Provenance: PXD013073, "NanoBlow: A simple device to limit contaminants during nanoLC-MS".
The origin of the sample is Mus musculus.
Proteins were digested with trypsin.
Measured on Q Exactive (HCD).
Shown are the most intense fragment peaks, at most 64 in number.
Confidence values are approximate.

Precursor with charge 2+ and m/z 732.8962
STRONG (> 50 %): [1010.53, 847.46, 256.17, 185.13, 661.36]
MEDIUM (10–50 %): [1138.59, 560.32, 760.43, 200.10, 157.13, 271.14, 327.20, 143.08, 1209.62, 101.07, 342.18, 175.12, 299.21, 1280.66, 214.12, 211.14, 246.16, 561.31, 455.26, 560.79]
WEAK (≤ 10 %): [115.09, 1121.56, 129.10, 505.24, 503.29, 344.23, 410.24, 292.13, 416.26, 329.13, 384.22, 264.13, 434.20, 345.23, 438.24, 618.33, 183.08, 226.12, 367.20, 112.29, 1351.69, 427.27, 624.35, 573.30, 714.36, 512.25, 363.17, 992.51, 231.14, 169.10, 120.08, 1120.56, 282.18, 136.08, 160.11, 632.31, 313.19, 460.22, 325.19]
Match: IAAAQYSVTGSAVAR
Confidence: near certain
Also possible: none
Modified residues: none | Elemental formula: C63H105N19O21 | Theoretical neutral mass: 1463.7732 Da | Mass error: +3.1 ppm | Intensity explained: 87% | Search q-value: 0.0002 | From protein: Clathrin coat assembly protein AP180 (Snap91, Q61548) | Protein positions: 10-24 | Taxon: Mus musculus | Residues whose order the peaks leave open: none
Ion assignments:
- y1 +R, 175.12
- y2 +A, 246.16
- y3 +V, 345.23
- y4 +A, 416.26
- y5 +S, 503.29
- y6 +G, 560.32
- y7 +T, 661.36
- y8 +V, 760.43
- y9 +S, 847.46
- y10 +Y, 1010.53
- y11 +Q, 1138.59
- y12 +A, 1209.62
- y13 +A, 1280.66
- y14 +A, 1351.69
- b2 +IA, 185.13
- b3 +A, 256.17
- b4 +A, 327.20
- b5 +Q, 455.26
- b6 +Y, 618.33
- b12, 1120.56
- y10-H2O, 992.51
- y11-NH3, 1121.56
- y11-H2O²⁺, 560.79
- b5-NH3, 438.24
- a2, 157.13
- a4, 299.21
- a5, 427.27
- internal-AA-CO, 115.09
- internal-AA, 143.08
- internal-AQ, 200.10
- internal-AAA, 214.12
- internal-QY-CO, 264.13
- internal-AAQ, 271.14
- internal-QY, 292.13
- internal-AAAQ, 342.18
- internal-AQY, 363.17
- internal-AAQY, 434.20
- imm Q, 101.07
- imm Y, 136.08